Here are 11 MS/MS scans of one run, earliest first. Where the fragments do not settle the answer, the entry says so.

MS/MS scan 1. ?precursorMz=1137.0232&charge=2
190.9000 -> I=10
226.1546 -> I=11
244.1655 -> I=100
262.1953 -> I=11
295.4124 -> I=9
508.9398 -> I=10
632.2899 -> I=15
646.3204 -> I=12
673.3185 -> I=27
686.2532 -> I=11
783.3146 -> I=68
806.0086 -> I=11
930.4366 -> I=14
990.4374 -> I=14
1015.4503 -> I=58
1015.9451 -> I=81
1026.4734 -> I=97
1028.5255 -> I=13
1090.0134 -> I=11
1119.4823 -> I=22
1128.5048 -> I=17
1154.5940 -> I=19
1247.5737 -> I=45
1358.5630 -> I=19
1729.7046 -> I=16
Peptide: AQTDKETSEEKPPAEGSEDPK
Estimated confidence: very likely
Bond coverage: 6 of 20; Source protein: Testis-expressed protein 2 (TEX2, Q8IWB9); Observed mass: 2272.032 Da
Peak annotations:
y(2)-H2O: 226.1546
y(2): 244.1655
y(6): 632.2899
b(6): 673.3185
b(9): 990.4374
b(19) 2+: 1015.4503
b(19) 2+ isotope: 1015.9451
y(10): 1026.4734
b(10): 1119.4823
precursor-NH3 2+: 1128.5048
b(11): 1247.5737

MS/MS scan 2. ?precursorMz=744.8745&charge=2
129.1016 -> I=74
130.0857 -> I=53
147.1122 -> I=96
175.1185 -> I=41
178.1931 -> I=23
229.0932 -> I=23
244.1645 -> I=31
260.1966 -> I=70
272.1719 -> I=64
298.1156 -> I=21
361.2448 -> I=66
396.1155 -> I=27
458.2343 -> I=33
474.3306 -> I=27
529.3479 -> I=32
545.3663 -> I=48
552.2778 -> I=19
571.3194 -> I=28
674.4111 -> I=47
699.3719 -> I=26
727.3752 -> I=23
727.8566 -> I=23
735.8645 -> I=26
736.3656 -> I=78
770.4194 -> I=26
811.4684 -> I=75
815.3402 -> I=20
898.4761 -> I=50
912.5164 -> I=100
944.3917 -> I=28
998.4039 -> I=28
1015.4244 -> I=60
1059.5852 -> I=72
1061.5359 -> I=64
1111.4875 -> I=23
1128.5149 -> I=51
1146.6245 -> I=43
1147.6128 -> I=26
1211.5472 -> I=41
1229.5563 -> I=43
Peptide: GGNNSFTHEALTLK
Estimated confidence: near certain
Bond coverage: 11 of 13; Source protein: Signal recognition particle receptor subunit alpha (SRPRA, P08240); Observed mass: 1487.734 Da
Peak annotations:
y(1)-H2O: 129.1016
y(1)-NH3: 130.0857
y(1): 147.1122
b(3): 229.0932
y(2): 260.1966
y(3): 361.2448
y(4): 474.3306
y(5): 545.3663
y(6): 674.4111
precursor-H2O 2+: 735.8645
precursor-NH3 2+: 736.3656
y(7): 811.4684
b(8): 815.3402
y(8): 912.5164
b(9): 944.3917
b(10)-NH3: 998.4039
b(10): 1015.4244
y(9): 1059.5852
b(11)-NH3: 1111.4875
b(11): 1128.5149
y(10): 1146.6245
b(12)-H2O: 1211.5472
b(12): 1229.5563

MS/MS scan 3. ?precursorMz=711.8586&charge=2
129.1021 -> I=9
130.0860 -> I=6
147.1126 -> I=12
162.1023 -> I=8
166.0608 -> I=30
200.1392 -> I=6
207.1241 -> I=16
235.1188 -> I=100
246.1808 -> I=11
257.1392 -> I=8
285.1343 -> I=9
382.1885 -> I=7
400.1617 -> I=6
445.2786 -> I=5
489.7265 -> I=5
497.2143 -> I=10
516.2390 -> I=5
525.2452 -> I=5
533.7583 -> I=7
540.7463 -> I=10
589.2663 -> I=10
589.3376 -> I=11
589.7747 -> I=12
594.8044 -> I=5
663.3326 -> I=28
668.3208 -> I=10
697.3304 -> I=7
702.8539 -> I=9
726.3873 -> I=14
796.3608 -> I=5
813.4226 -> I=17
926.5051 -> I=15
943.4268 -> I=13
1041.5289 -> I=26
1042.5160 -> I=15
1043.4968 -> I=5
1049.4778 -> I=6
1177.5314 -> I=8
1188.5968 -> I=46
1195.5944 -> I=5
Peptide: QVAEAYEVLSDAK
Estimated confidence: toss-up
Other contenders: LMDLHGKGHTGEK (long shot)
Another sequence also explains some of the peaks.
Observed mass: 1421.703 Da
Peak annotations for the first candidate:
y(1)-H2O: 129.1021
y(1)-NH3: 130.0860
y(1): 147.1126
a(2): 200.1392
y(11)-NH3 2+: 589.7747
precursor-H2O 2+: 702.8539
y(11): 1195.5944

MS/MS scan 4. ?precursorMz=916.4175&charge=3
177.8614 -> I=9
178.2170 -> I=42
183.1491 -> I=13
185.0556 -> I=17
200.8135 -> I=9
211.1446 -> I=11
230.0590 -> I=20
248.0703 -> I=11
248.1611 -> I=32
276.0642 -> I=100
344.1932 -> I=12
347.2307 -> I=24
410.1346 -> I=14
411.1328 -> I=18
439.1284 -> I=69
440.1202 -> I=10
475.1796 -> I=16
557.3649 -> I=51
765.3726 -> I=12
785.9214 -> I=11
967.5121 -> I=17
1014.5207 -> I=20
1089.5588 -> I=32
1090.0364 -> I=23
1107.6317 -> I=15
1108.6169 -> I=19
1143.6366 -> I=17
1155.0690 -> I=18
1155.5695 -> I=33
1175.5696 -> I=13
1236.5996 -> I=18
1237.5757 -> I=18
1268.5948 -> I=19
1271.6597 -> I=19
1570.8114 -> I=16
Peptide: C[Carbamidomethyl]DYMDEVTYGELEKEEAQPIVTK
Estimated confidence: very likely
Bond coverage: 8 of 22; Source protein: Heterogeneous nuclear ribonucleoprotein U-like protein 2 (HNRNPUL2, Q1KMD3); Observed mass: 2746.231 Da
Peak annotations:
internal PI-CO: 183.1491
internal PI: 211.1446
a(2): 248.0703
y(2): 248.1611
b(2): 276.0642
y(3): 347.2307
a(3): 411.1328
b(3): 439.1284
y(5): 557.3649
y(14) 2+: 785.9214
y(17) 2+: 967.5121
y(19) 2+: 1089.5588
y(20) 2+: 1155.0690
y(20) 2+ isotope: 1155.5695
y(21) 2+: 1236.5996

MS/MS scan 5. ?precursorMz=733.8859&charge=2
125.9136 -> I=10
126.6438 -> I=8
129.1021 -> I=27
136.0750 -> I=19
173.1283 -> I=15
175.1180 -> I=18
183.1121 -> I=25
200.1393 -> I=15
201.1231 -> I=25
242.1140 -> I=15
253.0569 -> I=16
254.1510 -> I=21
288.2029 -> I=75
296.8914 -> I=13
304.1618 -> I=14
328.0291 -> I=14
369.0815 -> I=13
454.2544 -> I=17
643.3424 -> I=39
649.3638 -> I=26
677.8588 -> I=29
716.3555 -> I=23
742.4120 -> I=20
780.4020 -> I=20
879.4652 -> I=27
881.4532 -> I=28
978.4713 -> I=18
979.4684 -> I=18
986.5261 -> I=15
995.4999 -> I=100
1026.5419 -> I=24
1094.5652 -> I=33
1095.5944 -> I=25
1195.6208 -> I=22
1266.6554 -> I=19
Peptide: ISATVNTMVFDIR
Estimated confidence: near certain
Bond coverage: 9 of 12; Source protein: Ubiquitin carboxyl-terminal hydrolase 40 (USP40, Q9NVE5); Observed mass: 1465.757 Da
Peak annotations:
a(2): 173.1283
y(1): 175.1180
b(2)-H2O: 183.1121
b(2): 201.1231
b(3)-H2O: 254.1510
y(2): 288.2029
y(5): 649.3638
y(6): 780.4020
y(7): 881.4532
y(8)-NH3: 978.4713
y(8)-NH3 isotope: 979.4684
y(8): 995.4999
y(9): 1094.5652
y(10): 1195.6208
y(11): 1266.6554

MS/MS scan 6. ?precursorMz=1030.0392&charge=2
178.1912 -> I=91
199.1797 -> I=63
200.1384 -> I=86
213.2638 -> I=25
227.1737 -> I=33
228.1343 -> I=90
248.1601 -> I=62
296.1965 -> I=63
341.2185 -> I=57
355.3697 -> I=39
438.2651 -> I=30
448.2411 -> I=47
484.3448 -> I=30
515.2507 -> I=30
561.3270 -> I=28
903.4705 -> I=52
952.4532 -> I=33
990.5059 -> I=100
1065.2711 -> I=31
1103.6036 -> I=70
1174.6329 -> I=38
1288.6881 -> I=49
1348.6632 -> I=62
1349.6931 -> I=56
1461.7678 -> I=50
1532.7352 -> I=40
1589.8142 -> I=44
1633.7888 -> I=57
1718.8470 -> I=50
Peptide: NLIEQLEQDKGMVIAETK
Estimated confidence: very likely
Bond coverage: 8 of 17; Source protein: Golgin subfamily A member 4 (GOLGA4, Q13439); Observed mass: 2058.064 Da
Peak annotations:
a(2): 200.1384
b(2): 228.1343
y(2): 248.1601
b(3): 341.2185
y(4): 448.2411
y(5): 561.3270
y(12): 1348.6632
y(13): 1461.7678
y(14): 1589.8142
y(15): 1718.8470

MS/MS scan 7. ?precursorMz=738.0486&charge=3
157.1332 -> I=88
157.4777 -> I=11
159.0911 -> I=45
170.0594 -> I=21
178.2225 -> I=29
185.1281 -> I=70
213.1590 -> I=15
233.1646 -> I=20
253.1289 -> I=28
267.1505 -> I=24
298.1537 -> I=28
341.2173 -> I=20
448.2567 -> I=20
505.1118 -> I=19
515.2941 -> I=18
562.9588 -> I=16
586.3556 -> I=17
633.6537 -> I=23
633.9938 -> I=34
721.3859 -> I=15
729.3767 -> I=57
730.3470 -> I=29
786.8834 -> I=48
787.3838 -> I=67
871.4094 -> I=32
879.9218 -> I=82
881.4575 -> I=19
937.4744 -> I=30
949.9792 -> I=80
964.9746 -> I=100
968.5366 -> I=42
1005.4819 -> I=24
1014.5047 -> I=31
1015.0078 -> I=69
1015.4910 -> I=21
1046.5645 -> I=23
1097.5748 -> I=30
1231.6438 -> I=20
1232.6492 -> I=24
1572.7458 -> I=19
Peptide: ALVGLWDSC[Carbamidomethyl]LEHNLRPFGK
Estimated confidence: near certain
Bond coverage: 9 of 18; Source protein: Ventricular zone-expressed PH domain-containing protein homolog 1 (VEPH1, Q14D04); Observed mass: 2211.124 Da
Peak annotations:
a(2): 157.1332
imm. W: 159.0911
b(2): 185.1281
internal LV: 213.1590
b(4): 341.2173
y(4): 448.2567
y(12) 2+: 729.3767
y(13) 2+: 786.8834
y(13) 2+ isotope: 787.3838
y(14)-NH3 2+: 871.4094
y(14) 2+: 879.9218
y(16) 2+: 964.9746
y(8): 968.5366
y(17) 2+: 1014.5047
y(17) 2+ isotope: 1015.0078
y(9): 1097.5748
y(13): 1572.7458

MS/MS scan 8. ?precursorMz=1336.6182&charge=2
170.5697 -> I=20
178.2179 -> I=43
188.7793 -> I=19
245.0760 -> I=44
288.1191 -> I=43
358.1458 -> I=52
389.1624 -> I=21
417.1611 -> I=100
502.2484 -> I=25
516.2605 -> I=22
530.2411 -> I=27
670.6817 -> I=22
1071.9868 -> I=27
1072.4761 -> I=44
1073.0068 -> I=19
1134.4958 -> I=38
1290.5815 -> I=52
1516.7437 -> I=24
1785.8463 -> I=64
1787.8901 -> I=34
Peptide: TADEIPMEPGDIIGVAGNHWDGYSK
Estimated confidence: very likely
Bond coverage: 7 of 24; Source protein: Alpha-(1,6)-fucosyltransferase (FUT8, Q9BYC5); Observed mass: 2671.222 Da
Peak annotations:
internal DE: 245.0760
b(3): 288.1191
a(4): 389.1624
b(4): 417.1611
a(5): 502.2484
b(5): 530.2411
y(20) 2+: 1071.9868
y(10): 1134.4958
y(12): 1290.5815
y(14): 1516.7437
y(17): 1785.8463

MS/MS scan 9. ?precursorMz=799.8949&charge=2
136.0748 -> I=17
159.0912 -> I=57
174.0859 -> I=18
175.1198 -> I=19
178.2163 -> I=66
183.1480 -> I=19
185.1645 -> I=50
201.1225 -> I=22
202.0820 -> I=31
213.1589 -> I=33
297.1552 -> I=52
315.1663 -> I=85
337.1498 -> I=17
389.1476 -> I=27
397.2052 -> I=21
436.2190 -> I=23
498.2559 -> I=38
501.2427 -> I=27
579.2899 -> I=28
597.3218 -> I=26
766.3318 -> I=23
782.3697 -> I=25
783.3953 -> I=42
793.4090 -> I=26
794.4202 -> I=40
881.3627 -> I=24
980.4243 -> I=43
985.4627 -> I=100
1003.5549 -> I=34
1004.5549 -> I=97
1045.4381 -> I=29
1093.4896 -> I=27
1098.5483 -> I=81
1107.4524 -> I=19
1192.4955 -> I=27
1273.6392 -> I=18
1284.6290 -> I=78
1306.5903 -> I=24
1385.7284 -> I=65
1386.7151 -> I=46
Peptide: NSLWLSDWVTSYK
Estimated confidence: near certain
Bond coverage: 8 of 12; Source protein: Inactive carboxypeptidase-like protein X2 (CPXM2, Q8N436); Observed mass: 1597.775 Da
Peak annotations:
imm. Y: 136.0748
imm. W: 159.0912
a(2): 174.0859
internal SL: 201.1225
b(2): 202.0820
b(3)-H2O: 297.1552
b(3): 315.1663
internal SDW: 389.1476
y(3): 397.2052
y(4): 498.2559
b(4): 501.2427
y(5): 597.3218
y(6): 783.3953
y(8): 985.4627
y(9): 1098.5483
y(10): 1284.6290

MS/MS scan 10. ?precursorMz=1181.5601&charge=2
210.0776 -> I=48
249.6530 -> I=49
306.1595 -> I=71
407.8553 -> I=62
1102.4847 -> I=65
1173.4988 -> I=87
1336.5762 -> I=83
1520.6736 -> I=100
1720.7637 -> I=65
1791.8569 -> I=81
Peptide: EEAQLATVLAYALSSHC[Carbamidomethyl]PDMR
Estimated confidence: very likely
Bond coverage: 6 of 20; Source protein: Beta-1,4-glucuronyltransferase 1 (B4GAT1, O43505); Observed mass: 2361.106 Da
Peak annotations:
y(2): 306.1595
y(9): 1102.4847
y(10): 1173.4988
y(11): 1336.5762
y(13): 1520.6736
y(16): 1791.8569

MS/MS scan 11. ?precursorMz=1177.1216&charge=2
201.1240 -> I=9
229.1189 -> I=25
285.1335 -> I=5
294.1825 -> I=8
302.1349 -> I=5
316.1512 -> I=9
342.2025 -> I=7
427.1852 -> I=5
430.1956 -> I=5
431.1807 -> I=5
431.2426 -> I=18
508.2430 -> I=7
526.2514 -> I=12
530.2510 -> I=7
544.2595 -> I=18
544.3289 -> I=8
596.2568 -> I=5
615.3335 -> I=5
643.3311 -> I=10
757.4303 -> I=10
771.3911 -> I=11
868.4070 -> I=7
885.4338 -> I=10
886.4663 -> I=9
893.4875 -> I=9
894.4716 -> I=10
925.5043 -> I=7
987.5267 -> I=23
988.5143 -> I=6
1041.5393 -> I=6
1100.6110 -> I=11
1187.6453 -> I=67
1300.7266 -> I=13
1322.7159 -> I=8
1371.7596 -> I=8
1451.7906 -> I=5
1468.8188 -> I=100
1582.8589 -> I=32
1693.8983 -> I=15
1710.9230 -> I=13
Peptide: VELSDVQNPAISITENVLHFK
Estimated confidence: near certain
Bond coverage: 15 of 20; Source protein: Very-long-chain (3R)-3-hydroxyacyl-CoA dehydratase 3 (HACD3, Q9P035); Observed mass: 2352.229 Da
Peak annotations:
a(2): 201.1240
b(2): 229.1189
internal HF: 285.1335
y(2): 294.1825
internal SDV: 302.1349
internal LSD: 316.1512
b(3): 342.2025
internal SDVQ: 430.1956
y(3): 431.2426
b(5)-H2O: 526.2514
b(5): 544.2595
y(4): 544.3289
a(6): 615.3335
b(6): 643.3311
y(6): 757.4303
b(7): 771.3911
b(8)-NH3: 868.4070
b(8): 885.4338
y(8): 987.5267
y(9): 1100.6110
y(10): 1187.6453
y(11): 1300.7266
y(12): 1371.7596
y(13)-NH3: 1451.7906
y(13): 1468.8188
y(14): 1582.8589
y(15)-NH3: 1693.8983
y(15): 1710.9230

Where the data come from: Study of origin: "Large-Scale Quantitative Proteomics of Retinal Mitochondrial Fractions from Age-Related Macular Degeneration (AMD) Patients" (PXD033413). Species: Homo sapiens. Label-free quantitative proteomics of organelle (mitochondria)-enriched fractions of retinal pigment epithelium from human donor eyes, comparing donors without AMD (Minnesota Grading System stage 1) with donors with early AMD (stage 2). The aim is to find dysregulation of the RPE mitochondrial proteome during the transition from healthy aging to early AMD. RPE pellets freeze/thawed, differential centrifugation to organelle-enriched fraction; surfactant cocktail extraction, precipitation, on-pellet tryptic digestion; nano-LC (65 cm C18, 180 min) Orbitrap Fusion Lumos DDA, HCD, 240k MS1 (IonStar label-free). The sample: material: retinal pigment epithelium, organelle-enriched fraction; clinical group: no AMD (Minnesota Grading System stage 1). Cleaved with trypsin. MS used: Orbitrap Fusion Lumos.